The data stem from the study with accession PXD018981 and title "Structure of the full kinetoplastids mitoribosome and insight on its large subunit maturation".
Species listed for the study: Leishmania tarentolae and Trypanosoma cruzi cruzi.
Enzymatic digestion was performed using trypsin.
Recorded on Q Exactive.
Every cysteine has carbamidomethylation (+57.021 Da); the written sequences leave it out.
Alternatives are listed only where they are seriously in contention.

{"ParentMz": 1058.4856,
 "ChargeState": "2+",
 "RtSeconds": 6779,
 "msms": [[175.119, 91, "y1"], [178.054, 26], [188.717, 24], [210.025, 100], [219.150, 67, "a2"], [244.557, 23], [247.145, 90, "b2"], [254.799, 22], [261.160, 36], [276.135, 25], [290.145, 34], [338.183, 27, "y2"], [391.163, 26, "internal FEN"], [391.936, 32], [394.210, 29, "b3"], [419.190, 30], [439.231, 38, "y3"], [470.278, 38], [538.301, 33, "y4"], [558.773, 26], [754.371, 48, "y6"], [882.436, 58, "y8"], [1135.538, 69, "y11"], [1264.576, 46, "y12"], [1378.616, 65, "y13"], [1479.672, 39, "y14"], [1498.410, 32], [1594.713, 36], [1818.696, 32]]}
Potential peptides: {"FVFENTNEN[-17.0265]GVGASEVTYR": "favoured, 70%"}
Neutral mass: 2114.957 Da